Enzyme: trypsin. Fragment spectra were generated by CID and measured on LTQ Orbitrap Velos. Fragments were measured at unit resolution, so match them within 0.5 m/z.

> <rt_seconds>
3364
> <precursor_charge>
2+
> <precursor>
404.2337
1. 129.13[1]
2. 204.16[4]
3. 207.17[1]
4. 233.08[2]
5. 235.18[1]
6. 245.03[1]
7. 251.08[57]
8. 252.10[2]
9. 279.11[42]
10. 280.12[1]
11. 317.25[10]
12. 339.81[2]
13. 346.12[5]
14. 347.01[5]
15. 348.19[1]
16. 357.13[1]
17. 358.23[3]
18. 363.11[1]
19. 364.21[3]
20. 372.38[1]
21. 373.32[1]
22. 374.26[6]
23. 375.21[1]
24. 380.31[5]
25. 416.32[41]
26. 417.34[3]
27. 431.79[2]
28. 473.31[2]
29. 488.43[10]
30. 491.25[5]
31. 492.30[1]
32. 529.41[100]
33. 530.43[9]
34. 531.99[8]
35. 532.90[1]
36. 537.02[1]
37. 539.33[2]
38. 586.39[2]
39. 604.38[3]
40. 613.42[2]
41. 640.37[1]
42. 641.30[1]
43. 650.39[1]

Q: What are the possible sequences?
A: DYIVLGK - confident

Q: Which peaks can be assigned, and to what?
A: 204.16 = y2, 251.08 = a2, 279.11 = b2, 317.25 = y3, 364.21 = a3, 374.26 = b3-H2O, 375.21 = b3-H2O isotope, 416.32 = y4, 417.34 = y4 isotope, 473.31 = b4-H2O, 491.25 = b4, 492.30 = b4 isotope, 529.41 = y5, 530.43 = y5 isotope, 604.38 = b5

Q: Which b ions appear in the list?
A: b2, b4 and b5.

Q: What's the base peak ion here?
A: The peak at m/z 529.41 belongs to y5, i.e. the last 5 residues (IVLGK), charge 1+.

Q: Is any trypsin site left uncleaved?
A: No, none.